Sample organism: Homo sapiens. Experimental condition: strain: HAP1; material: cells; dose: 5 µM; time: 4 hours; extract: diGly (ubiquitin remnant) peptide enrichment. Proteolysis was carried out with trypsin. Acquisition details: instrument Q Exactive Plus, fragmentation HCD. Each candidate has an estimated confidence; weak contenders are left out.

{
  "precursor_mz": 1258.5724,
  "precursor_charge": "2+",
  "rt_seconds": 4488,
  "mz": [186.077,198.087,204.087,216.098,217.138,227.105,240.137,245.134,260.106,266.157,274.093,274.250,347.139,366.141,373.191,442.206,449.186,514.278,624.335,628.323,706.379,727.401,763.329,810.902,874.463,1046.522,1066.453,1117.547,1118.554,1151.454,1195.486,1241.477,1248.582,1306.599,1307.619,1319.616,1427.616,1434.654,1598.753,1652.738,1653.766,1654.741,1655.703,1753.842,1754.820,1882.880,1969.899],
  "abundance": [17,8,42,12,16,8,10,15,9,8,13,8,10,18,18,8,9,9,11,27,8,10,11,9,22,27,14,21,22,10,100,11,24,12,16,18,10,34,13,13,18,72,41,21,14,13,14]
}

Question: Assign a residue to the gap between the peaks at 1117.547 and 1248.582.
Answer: Between the peaks lies a gap of 131.035, matching methionine (M), for which the residue mass is 131.040.

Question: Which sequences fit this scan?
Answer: IMQSSSEVGYDAMAGDFVNMVEK[Label:13C(6)15N(2)] (confidence 99%)

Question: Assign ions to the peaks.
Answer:
1654.74 y(15)
1434.65 y(13)
1046.52 y(9)
628.32 y(5)
1248.58 y(11)
874.46 y(7)
1118.55 y(10) 13C
1117.55 y(10)
373.19 b(3)
1319.62 y(12)
217.14 a(2)
245.13 b(2)
1969.90 y(18)
1882.88 y(17)
216.10 internal QS
763.33 b(7)
727.40 y(6)
347.14 internal MQS
260.11 internal MQ
514.28 y(4)
198.09 internal QS-18
442.21 b(4)-18
266.16 y(2)-18

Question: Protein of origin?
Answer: 60 kDa heat shock protein, mitochondrial (HSPD1, P10809), residues 494 to 516.

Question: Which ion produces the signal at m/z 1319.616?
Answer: The peak at m/z 1319.616 is assigned to y(12), which represents the last 12 residues (AMAGDFVNMVEK), charge 1+.

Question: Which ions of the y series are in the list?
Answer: y4, y5, y6, y7, y9, y10, y11, y12, y13, y15, y17 and y18.

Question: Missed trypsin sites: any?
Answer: Missed cleavages: none.